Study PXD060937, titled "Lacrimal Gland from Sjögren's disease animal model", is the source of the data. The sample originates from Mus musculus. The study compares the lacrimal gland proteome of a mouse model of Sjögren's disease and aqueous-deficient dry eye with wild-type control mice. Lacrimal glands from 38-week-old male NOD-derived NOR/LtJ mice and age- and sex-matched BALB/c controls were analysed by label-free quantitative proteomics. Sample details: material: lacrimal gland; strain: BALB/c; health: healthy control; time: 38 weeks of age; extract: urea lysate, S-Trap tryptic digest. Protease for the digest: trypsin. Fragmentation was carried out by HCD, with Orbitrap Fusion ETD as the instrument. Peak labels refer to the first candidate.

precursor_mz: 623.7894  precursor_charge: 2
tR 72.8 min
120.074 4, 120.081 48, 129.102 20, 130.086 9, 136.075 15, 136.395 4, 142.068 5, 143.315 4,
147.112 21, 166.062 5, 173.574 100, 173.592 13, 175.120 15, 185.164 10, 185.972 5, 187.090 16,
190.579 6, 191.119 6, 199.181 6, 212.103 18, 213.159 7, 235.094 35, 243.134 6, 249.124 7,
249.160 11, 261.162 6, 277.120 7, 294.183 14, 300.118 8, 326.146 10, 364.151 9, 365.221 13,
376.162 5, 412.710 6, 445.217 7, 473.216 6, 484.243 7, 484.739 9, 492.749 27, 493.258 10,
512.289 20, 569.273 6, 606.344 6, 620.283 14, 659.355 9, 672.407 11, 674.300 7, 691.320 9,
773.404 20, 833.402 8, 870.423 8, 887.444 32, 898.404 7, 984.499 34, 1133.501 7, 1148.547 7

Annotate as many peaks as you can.
y1 +K 147.112 | y2 +F 294.183 | y3 +A 365.221 | y4 +F 512.289 | y5 +F 659.355 | y6 +N 773.404 | y7 +N 887.444 | y8 +P 984.499 | y8^2+ 492.749 | y9 +C[Methylthio] 1133.501 | y1-H2O 129.102 | y1-NH3 130.086 | y7-NH3 870.423 | y8-NH3^2+ 484.243 | a2 235.094 | internal PN 212.103 | internal PNN 326.146 | internal NNF 376.162 | internal PNNF 473.216 | internal PNNFF 620.283 | internal PNNFFA 691.320 | imm F 120.081

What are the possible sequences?
IC[Methylthio]PNNFFAFK (confident)

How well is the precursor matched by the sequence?
Theoretical m/z 623.7910; mass error -2.6 ppm.

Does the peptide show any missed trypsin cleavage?
No missed cleavages.

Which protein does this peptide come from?
Protein FAM3D (Fam3d, P97805), residues 59 to 68.